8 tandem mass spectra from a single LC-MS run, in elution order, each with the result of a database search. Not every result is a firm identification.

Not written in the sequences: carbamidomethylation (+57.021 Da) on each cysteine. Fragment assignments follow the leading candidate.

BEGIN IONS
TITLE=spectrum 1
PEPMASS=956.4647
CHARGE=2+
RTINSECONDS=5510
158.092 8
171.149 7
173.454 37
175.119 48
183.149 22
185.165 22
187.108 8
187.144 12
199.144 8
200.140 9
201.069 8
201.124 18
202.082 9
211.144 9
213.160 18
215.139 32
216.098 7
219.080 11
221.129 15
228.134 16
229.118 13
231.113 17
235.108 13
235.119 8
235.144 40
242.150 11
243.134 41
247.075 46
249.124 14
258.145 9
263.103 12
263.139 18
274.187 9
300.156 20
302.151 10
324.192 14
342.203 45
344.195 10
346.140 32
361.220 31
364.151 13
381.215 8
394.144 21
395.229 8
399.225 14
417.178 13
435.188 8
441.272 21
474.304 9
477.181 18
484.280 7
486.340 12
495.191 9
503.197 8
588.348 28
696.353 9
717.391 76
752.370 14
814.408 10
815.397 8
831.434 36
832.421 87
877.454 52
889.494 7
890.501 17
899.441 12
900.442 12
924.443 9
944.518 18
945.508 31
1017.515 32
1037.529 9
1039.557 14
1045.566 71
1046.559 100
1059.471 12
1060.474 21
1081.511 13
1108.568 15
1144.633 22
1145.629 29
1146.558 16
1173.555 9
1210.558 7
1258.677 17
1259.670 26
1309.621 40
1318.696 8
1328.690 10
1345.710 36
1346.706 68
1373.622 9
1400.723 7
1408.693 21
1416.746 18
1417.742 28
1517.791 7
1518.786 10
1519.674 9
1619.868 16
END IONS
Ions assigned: 717.391 y6, 1045.566 y9, 1346.706 y12 M+1, 175.119 y1, 247.075 b2, 1345.710 y12, 831.434 y7, 346.140 int(DFT-H2O), 361.220 y3, 1145.629 y10 M+1, 1417.742 y13 M+1, 588.348 y5, 1259.670 y11 M+1, 1144.633 y10, 394.144 b3, 1416.746 y13, 944.518 y8, 477.181 b4-H2O, 1258.677 y11, 364.151 int(DFT), 219.080 a2, 1328.690 y12-NH3, 814.408 y7-NH3, 344.195 y3-NH3, 1518.786 y14 M+1, 495.191 b4, 274.187 y2, 474.304 y4, 158.092 y1-NH3, 435.188 int(DFTA), 1517.791 y14
Top hit: MDFTASNVTINENISVR isolated at M+1, probability 0.85
Modifications: none; Bond coverage: 15 of 16; Organism: Fusobacterium nucleatum

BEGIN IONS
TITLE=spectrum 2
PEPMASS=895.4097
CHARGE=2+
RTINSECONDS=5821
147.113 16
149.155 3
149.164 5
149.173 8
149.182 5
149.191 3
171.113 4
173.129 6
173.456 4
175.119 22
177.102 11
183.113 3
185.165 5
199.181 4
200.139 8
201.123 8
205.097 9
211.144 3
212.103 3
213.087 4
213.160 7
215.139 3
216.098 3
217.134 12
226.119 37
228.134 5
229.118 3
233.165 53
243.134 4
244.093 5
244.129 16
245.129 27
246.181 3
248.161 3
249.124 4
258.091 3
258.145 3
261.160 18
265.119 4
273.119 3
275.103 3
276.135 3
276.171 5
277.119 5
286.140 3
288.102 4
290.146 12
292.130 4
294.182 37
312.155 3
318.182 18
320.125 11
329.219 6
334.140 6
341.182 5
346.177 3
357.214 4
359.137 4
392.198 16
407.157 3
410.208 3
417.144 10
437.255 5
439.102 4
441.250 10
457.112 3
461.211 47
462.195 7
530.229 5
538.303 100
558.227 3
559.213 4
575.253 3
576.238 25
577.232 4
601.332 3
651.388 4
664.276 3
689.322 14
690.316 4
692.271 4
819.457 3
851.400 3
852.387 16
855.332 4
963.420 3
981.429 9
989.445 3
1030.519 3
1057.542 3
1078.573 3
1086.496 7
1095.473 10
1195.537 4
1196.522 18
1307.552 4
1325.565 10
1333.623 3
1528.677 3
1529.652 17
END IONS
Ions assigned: 233.165 a2, 461.211 y4, 576.238 y5, 175.119 y1, 261.160 b2, 1196.522 y10, 318.182 b3, 1529.652 y13, 852.387 y7, 689.322 y6, 290.146 y2, 1325.565 y11, 1095.473 y9, 981.429 y8, 334.140 int(GFE), 1307.552 y11-H2O, 559.213 y5-NH3, 963.420 y8-H2O, 273.119 y2-NH3, 286.140 int(LN[Deamidated]G), 558.227 y5-H2O, 407.157 int(NEY)
Top hit: FIGFETNEYLN[Deamidated]GNDR, probability 0.75 / FIGFETNEYLNGN[Deamidated]DR, probability 0.20
Organism: Fusobacterium nucleatum

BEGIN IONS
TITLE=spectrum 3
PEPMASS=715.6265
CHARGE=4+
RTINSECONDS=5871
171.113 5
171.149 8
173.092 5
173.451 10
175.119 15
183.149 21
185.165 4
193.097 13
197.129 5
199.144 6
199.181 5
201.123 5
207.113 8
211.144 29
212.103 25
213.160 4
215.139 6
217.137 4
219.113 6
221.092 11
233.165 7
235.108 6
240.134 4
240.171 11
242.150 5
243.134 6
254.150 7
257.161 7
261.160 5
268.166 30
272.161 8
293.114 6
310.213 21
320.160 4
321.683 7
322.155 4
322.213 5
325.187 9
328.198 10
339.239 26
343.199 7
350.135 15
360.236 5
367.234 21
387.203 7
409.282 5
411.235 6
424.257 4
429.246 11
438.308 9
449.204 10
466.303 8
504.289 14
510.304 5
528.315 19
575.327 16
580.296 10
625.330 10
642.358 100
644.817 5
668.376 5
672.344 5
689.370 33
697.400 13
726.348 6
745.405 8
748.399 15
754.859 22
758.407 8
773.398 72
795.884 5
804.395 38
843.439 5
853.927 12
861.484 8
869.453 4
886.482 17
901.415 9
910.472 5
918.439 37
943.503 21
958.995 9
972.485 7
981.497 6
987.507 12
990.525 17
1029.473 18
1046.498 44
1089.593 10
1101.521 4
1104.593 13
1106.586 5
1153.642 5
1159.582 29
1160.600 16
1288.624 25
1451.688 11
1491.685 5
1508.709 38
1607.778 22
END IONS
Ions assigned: 642.358 b6, 773.398 b7, 1046.498 y10, 804.395 y8, 1508.709 y14, 918.439 y9, 689.370 y7, 268.166 int(IGP), 1159.582 y11, 211.144 int(PL), 1288.624 y12, 1607.778 y15, 754.859 y14(2+), 183.149 int(PL-CO), 310.213 int(PLV), 367.234 int(GPLV), 943.503 b9, 528.315 b5, 1029.473 y10-NH3, 886.482 b8, 575.327 y6, 175.119 y1, 350.135 int(GYE), 504.289 y5, 193.097 int(GY-CO), 987.507 y19(2+), 853.927 y16(2+), 221.092 int(GY), 1451.688 y13, 429.246 b4, 625.330 b6-NH3, 328.198 b3, 449.204 int(VGYE), 580.296 y11(2+), 958.995 y18(2+), 901.415 y9-NH3, 466.303 int(PLVVG), 272.161 int(ATV), 171.149 int(VV-CO), 745.405 a7, 387.203 b7(2+), 257.161 b2, 254.150 int(ATV-H2O), 321.683 b6(2+), 199.144 int(VV), 293.114 int(YE), 411.235 b4-H2O, 215.139 int(EI-CO), 726.348 y13(2+), 243.134 int(EI), 1491.685 y14-NH3, 201.123 int(TV), 409.282 int(PLVV), 242.150 int(IQ), 510.304 b5-H2O, 672.344 y7-NH3, 910.472 y17(2+), 173.092 int(AT), 644.817 y12(2+), 171.113 int(IG), 360.236 y3, 1153.642 b11, 795.884 y15-NH3(2+), 869.453 b8-NH3, 213.160 int(LV), 320.160 int(VGY), 240.134 b2-NH3, 185.165 int(LV-CO)
Top hit: NK[Methyl]ATVNMIGPLVVGYEIQNDNAGSGKR, probability 0.90
Modifications: methylation on K2; Bond coverage: 23 of 26; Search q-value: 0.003; Organism: Fusobacterium nucleatum

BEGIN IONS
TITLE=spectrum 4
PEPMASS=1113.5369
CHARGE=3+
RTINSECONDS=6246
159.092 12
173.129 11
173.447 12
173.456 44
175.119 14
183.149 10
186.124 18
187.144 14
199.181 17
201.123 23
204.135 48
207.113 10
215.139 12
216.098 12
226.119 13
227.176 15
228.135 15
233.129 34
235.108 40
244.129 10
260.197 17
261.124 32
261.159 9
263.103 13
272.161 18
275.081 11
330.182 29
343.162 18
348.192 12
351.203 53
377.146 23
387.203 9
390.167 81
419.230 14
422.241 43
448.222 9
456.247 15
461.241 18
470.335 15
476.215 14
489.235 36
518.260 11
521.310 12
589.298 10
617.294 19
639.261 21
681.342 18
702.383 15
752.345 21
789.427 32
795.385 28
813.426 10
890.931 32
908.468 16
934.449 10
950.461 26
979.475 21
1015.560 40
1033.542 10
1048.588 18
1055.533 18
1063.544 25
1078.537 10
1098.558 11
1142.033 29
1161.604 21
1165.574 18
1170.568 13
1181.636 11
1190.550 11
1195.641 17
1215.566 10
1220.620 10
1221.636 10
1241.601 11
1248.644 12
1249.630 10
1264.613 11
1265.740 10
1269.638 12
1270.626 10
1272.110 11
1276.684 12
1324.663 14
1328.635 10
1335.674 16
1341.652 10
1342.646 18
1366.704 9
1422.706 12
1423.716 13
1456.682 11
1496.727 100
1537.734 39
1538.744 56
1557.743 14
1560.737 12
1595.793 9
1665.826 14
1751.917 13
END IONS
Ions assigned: 1538.744 b14 M+1, 351.203 y3, 204.135 y2, 422.241 y4, 235.108 b2, 1537.734 b14, 789.427 b7, 890.931 b16(2+), 330.182 b3-H2O, 1142.033 b21(2+), 795.385 y7, 1161.604 b10, 1342.646 y12, 272.161 int(SIA), 186.124 y2-H2O, 1055.533 y9, 681.342 y6, 908.468 y8, 1335.674 b12, 419.230 b4, 1665.826 b15, 1557.743 y14, 1170.568 y10, 1423.716 b13 M+1, 1248.644 b11, 348.192 b3, 521.310 y5, 1422.706 b13, 1272.110 b23(2+), 1241.601 y11, 934.449 b17(2+), 207.113 a2, 1215.566 b22(2+), 1033.542 b9, 261.159 y5(2+)
Top hit: FSIAVDRPFQSSSDKN[Deamidated]SQTADFINCVAFGK isolated at M+1, probability 0.90
Modifications: deamidation on N16; Bond coverage: 24 of 29; Organism: Fusobacterium nucleatum

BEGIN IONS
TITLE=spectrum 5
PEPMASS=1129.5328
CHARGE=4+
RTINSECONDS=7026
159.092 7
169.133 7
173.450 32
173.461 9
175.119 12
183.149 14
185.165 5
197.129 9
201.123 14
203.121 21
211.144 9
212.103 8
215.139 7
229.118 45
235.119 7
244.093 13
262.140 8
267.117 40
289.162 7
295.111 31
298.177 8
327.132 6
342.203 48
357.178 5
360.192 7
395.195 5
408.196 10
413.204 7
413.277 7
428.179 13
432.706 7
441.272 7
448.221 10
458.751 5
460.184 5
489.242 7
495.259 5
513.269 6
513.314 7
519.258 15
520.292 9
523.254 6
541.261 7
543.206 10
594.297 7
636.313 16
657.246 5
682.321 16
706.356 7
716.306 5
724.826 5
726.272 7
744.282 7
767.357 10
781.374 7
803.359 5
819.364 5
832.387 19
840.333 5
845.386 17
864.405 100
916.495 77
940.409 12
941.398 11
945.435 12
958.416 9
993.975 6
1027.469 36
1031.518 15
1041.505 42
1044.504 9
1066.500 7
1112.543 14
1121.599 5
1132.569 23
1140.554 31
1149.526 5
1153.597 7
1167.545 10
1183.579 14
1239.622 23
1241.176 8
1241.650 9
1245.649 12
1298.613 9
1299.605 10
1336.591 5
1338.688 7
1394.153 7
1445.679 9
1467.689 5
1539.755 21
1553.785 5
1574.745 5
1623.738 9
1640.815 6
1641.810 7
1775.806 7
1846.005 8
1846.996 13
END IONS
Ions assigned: 864.405 y7, 1027.469 y8, 1140.554 y9, 1239.622 y10, 203.121 a2, 832.387 b7, 636.313 y5, 175.119 y1, 767.357 y6, 1167.545 b10, 1338.688 y11, 781.374 b14-H2O(2+), 413.277 int(TVVL), 289.162 y2, 432.706 y7(2+), 489.242 y4, 1066.500 b9, 1641.810 y14 M+1, 1394.153 y23(2+), 159.092 Imm-W, 413.204 int(PDSI), 1640.815 y14, 1553.785 y13, 1467.689 y24(2+), 724.826 b13-H2O(2+)
Top hit: VMQDTKEPHTPDSIFPNNWFSTHYSNTVVLYPMFAENR isolated at M+2, probability 0.90
Modifications: none; Bond coverage: 17 of 37; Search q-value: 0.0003; Organism: Fusobacterium nucleatum

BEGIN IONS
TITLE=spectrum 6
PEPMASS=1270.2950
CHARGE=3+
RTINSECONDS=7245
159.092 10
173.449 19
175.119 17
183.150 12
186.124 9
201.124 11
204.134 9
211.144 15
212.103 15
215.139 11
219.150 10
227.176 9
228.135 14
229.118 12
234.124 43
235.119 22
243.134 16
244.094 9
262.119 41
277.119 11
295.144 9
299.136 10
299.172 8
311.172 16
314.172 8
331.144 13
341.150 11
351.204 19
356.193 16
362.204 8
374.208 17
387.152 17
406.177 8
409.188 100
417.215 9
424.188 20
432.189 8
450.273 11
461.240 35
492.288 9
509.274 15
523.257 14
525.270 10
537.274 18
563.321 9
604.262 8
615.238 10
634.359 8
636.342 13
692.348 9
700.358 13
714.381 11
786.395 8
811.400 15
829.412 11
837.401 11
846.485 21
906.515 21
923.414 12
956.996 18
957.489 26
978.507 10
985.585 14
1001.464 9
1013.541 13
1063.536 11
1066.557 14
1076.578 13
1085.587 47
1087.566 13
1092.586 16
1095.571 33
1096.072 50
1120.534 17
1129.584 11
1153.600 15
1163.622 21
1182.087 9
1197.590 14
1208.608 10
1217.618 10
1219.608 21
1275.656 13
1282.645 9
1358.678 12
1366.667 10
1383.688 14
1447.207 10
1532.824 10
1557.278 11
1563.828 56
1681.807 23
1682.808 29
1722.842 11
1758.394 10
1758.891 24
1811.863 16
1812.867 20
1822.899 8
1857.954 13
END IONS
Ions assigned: 409.188 b3, 1096.072 y20(2+) M+1, 234.124 a2, 262.119 b2, 1095.571 y20(2+), 906.515 y7, 1163.622 y10, 1092.586 y9, 978.507 y18(2+)
Top hit: NFFVSTPIYYVN[Deamidated]GDPHVGSAYTTIAADVINRYNK isolated at M+1, probability 0.55 / NFFVSTPIYYVNGDPHVGSAYTTIAADVINRYNK isolated at M+2, probability 0.05

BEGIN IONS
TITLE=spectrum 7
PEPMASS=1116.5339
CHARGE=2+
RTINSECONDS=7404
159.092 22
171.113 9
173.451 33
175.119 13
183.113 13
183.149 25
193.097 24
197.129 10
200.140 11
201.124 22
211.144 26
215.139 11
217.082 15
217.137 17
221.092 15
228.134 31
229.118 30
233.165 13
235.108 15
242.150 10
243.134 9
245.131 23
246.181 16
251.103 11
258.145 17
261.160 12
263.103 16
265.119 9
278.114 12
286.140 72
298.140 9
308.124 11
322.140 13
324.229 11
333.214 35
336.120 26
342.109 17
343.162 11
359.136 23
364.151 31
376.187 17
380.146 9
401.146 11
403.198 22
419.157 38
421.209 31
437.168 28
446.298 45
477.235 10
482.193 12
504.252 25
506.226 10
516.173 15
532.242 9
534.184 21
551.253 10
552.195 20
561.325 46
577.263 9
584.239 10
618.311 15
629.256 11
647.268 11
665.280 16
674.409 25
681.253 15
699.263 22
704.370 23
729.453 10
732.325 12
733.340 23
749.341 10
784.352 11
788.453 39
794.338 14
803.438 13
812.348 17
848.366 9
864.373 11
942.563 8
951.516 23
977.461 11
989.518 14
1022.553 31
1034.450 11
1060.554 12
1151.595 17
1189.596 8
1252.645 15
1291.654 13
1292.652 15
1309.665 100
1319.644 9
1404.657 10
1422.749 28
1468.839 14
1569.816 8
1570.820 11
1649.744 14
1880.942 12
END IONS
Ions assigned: 359.136 b3, 733.340 y6, 159.092 Imm-W, 258.145 y2-NH3, 618.311 y5, 1034.450 y8, 848.366 y7
Top hit: WGDFPIIAAGGIWDN[Deamidated]DDIQK, probability 0.25

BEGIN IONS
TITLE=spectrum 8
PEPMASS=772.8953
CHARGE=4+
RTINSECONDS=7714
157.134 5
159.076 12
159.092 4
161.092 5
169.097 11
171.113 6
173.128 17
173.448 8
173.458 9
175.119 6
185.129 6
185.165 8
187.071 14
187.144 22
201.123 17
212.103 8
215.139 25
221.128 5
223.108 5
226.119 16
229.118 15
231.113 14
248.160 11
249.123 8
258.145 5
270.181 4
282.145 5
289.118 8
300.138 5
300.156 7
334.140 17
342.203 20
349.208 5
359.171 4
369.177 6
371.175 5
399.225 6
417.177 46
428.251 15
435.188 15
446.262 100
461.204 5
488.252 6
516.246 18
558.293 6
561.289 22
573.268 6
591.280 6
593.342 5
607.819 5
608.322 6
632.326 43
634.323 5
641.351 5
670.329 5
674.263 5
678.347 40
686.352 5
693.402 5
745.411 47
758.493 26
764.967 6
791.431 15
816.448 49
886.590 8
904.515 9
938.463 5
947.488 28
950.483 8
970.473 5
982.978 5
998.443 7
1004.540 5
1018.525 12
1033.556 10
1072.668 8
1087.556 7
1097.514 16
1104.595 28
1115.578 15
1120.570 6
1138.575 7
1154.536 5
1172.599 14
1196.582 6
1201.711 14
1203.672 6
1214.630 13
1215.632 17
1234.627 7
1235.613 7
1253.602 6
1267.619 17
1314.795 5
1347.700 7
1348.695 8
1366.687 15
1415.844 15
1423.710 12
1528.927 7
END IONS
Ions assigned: 446.262 y4, 816.448 y8, 745.411 y7, 417.177 b4-H2O, 632.326 y6, 947.488 y9, 561.289 y5, 342.203 int(LEV), 516.246 b5-H2O, 201.123 int(TV), 173.128 int(TV-CO), 334.140 b3, 226.119 int(GPA), 435.188 b4, 1115.578 y11, 428.251 y4-H2O, 229.118 int(EV), 187.071 b2, 1172.599 y12, 231.113 int(FT-H2O), 1018.525 y10, 159.076 a2, 248.160 y2, 169.097 int(PA), 249.123 int(FT), 300.156 int(LAD), 558.293 y11(2+), 591.280 b6, 185.129 int(AL), 399.225 int(LEVG), 573.268 b6-H2O, 171.113 int(GI), 157.134 int(AL-CO), 258.145 int(TVG), 221.128 int(FT-CO), 349.208 y3, 686.352 b7-H2O, 371.175 int(PAMA), 300.138 int(PAM), 270.181 int(VGI)
Top hit: DAFTVGIVDDVTH[Oxidation]TSLEVGPAMALADPTTK isolated at M+1, probability 0.90
Modifications: oxidation on H13; Bond coverage: 15 of 29; Organism: Fusobacterium nucleatum

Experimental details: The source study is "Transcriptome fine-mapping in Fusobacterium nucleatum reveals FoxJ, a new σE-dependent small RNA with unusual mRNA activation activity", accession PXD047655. Material from Fusobacterium nucleatum subsp. nucleatum ATCC 23726 was analysed. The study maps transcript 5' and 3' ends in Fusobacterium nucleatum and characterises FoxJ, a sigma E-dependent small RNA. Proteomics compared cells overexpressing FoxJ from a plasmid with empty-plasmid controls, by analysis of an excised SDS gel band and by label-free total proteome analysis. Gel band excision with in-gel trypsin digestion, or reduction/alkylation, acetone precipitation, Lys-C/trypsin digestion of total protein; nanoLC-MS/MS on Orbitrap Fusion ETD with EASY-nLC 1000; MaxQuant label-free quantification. The digest was prepared with trypsin. Instrument used: Orbitrap Fusion. Fragmentation used: HCD.